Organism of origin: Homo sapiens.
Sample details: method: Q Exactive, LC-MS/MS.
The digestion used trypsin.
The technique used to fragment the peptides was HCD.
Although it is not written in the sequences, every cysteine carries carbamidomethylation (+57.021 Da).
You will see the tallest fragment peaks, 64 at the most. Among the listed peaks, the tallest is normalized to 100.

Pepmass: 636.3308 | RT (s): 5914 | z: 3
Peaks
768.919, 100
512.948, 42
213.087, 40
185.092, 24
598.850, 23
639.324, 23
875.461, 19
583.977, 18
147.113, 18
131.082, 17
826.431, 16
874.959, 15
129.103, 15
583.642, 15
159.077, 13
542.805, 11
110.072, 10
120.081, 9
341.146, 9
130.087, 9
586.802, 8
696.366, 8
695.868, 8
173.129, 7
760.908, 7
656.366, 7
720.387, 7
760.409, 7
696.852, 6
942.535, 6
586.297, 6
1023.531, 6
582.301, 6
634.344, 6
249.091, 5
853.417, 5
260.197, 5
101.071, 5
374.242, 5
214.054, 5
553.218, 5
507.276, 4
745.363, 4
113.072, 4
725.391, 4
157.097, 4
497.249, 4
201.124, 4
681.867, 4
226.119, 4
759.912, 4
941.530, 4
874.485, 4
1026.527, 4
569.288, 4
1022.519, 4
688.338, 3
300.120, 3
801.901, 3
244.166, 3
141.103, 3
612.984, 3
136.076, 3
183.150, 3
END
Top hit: ASPDPQDVRPSVFHNIK
Match confidence: 99%
Also possible: nothing close
PTMs: none; Formula: C84H131N25O26; Theoretical neutral mass: 1905.9697 Da; Precursor error: +0.5 ppm; Bond coverage: 10 of 16; Protein match: Solute carrier organic anion transporter family member 2B1 (SLCO2B1, O94956); Position in protein: 33-49; Residues whose order the peaks leave open: A1-S2, V8-R9, P10-H14
Peaks accounted for:
| m/z | ion |
|---|---|
| 768.919 | y13++ |
| 213.087 | int PD |
| 185.092 | int SP |
| 598.850 | y10++ |
| 875.461 | y15++ isotope |
| 583.977 | y15+++ isotope |
| 147.113 | y1+ |
| 131.082 | a2+ |
| 826.431 | y14++ |
| 874.959 | y15++ |
| 129.103 | y1-H2O+ |
| 583.642 | y15+++ |
| 159.077 | b2+ |
| 110.072 | imm(H) |
| 120.081 | imm(F) |
| 341.146 | int DPQ |
| 130.087 | y1-NH3+ |
| 760.908 | y13-NH3++ isotope |
| 656.366 | y11++ |
| 720.387 | y12++ |
| 760.409 | y13-NH3++ |
| 260.197 | y2+ |
| 101.071 | imm(Q) |
| 374.242 | y3+ |
| 157.097 | int SP-CO |
| 226.119 | int PQ |
| 759.912 | y13-H2O++ |
| 941.530 | y8+ |
| 300.120 | int SPD |